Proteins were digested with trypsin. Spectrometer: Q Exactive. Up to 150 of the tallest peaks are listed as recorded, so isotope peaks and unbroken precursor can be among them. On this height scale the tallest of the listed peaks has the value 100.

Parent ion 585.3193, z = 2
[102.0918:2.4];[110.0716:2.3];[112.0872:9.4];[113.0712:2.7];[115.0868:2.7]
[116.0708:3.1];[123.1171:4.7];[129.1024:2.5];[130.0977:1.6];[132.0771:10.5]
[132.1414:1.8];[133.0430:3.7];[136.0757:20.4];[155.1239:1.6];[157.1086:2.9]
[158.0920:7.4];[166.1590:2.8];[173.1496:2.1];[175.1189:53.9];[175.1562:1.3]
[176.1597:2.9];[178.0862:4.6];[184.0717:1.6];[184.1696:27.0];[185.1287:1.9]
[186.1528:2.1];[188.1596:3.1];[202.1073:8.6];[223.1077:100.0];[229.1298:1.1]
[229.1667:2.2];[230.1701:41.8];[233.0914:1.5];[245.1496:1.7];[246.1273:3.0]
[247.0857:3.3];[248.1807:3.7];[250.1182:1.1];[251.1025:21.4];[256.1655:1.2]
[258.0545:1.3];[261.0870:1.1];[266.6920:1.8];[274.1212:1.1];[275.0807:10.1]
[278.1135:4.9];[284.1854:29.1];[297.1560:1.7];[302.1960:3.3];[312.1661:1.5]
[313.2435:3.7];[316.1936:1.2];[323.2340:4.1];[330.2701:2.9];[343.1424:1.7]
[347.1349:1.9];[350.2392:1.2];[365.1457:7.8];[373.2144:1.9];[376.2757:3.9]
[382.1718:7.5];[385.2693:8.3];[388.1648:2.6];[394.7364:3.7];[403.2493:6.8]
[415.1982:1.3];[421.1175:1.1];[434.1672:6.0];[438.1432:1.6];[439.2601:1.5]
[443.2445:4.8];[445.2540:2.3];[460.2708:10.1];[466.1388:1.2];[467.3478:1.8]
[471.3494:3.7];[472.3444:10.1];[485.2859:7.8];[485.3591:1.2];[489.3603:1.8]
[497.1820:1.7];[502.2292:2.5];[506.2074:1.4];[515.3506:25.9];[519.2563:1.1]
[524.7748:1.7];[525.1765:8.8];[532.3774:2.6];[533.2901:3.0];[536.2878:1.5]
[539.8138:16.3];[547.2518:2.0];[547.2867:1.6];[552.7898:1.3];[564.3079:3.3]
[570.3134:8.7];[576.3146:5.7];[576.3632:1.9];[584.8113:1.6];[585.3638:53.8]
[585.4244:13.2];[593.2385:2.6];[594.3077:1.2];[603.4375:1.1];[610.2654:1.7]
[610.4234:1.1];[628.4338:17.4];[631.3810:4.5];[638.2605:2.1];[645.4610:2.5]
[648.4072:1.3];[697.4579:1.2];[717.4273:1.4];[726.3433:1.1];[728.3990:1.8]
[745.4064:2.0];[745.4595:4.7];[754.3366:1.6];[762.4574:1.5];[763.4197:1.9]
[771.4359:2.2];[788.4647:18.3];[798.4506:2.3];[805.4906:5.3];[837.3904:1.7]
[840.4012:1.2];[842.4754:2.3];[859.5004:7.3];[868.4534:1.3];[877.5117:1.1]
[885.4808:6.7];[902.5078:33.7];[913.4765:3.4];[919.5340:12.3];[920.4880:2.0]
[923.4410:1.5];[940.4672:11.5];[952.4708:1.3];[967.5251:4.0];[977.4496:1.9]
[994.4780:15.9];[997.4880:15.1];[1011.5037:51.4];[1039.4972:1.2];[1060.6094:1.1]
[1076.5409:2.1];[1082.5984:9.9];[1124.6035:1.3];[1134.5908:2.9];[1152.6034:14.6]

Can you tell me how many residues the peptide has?
Its length is 7 residues.

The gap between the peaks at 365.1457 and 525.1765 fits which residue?
The step is 160.0308; cysteine (C) with carbamidomethylation has residue mass 160.0306 and matches it.

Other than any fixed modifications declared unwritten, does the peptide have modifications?
Yes. Mods: carbamidomethylation on C4 and a TMT 6/10/11-plex tag on K6.

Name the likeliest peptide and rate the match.
SYNC(cam)LK(tmt)R - secure

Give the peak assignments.
a2 (223.11), y1 (175.12), cleaved tag (230.17), y5-NH3 (902.51), y2-NH3 (515.35), b2 (251.10), Imm-Y (136.08), y4-NH3 (788.46), y3-NH3 (628.43), y5 (919.53), y5 2+ (460.27), NC(cam) internal (275.08), y6 (1082.60), Imm-R-NH3 (112.09), b4 (525.18), b3 (365.15), y1-NH3 (158.09), y4 2+ (403.25), precursor-H2O 2+ (576.31), y4 (805.49), YN internal (278.11), C(cam)LK(tmt) internal (631.38), y4-NH3 2+ (394.74), LK(tmt) internal (471.35), Imm-C(cam) (133.04), NC(cam)-CO internal (247.09), C(cam)L-CO internal (246.13), y6-NH3 2+ (533.29), y1-H2O (157.11), y2 (532.38), NC(cam)L internal (388.16), y3 (645.46), b5 (638.26), b3-H2O (347.13), a4 (497.18), a5 (610.27), YNC(cam) internal (438.14), b2-H2O (233.09), YN-CO internal (250.12), C(cam)L internal (274.12)

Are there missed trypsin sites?
After K6; 1 in total.

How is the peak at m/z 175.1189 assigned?
Identity of m/z 175.1189: y1 - the last residue (R), charge 1+.

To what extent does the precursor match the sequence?
Theoretical m/z 585.3186; mass error +1.3 ppm.

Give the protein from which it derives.
DNA-directed RNA polymerase subunit alpha (rpoA, P66705), residues 262 to 268.